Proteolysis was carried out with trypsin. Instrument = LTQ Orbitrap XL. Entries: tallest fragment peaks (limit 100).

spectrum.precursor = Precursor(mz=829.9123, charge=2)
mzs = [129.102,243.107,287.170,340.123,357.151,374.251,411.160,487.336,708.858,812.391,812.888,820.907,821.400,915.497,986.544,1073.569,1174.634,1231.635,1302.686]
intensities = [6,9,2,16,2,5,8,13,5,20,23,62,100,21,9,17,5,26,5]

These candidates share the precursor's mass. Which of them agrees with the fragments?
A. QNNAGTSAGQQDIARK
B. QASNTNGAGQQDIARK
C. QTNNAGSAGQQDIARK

Answer: A

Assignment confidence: confident, 99%
Peak labels:
- y1-H2O, 129.102
- b2, 243.107
- b3-NH3, 340.123
- b3, 357.151
- y3, 374.251
- b4-NH3, 411.160
- y4, 487.336
- y14(2+), 708.858
- p-H2O(2+), 820.907
- p-NH3(2+), 821.400
- y8, 915.497
- y9, 986.544
- y10, 1073.569
- y11, 1174.634
- y12, 1231.635
- y13, 1302.686